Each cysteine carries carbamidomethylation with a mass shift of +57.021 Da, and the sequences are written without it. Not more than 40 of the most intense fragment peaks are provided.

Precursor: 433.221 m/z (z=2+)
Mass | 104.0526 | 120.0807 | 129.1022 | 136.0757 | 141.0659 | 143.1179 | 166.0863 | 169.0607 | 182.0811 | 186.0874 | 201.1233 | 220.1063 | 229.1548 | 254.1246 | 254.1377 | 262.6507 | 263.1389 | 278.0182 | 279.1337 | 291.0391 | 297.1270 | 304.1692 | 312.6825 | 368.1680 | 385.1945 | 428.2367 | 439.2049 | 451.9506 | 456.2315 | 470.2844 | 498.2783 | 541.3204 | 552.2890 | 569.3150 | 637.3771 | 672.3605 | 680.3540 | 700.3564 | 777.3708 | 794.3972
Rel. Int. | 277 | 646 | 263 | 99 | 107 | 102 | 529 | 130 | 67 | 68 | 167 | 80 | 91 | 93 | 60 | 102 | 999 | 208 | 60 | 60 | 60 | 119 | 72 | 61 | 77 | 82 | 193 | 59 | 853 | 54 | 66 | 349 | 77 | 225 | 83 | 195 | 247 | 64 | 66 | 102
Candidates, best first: {"ANNRIMF": "99%"}
Modifications: none | Chemical formula: C37H60N12O10S | Monoisotopic mass: 864.4276 Da | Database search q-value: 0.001 | Taxon: Caenorhabditis elegans | Residues whose order the peaks leave open: N3-R4
Annotation:
166.0863	y1
297.1270	y2
680.3540	y5
794.3972	y6
186.0874	b2
456.2315	b4
569.3150	b5
700.3564	b6
777.3708	y6-NH3
169.0607	b2-NH3
439.2049	b4-NH3
220.1063	b4-NH3²⁺
552.2890	b5-NH3
428.2367	a4
541.3204	a5
672.3605	a6
385.1945	int NNR
498.2783	int NNRI
104.0526	imm M
120.0807	imm F

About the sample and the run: Biological source: Caenorhabditis elegans. Sample conditions: strain: syp-4::ha(ie29); gfp::cosa-1(meIs8); genotype: HA-tagged SYP-4, GFP-tagged COSA-1; material: meiotic nuclei from germline; time: young adult (48 hours after L1); medium: peptone-enriched nematode growth medium with E. coli OP50; treatment: bait: anti-HA antibody (SYP-4::HA); extract: anti-HA immunoprecipitation, in-gel digestion. Digestion: chymotrypsin.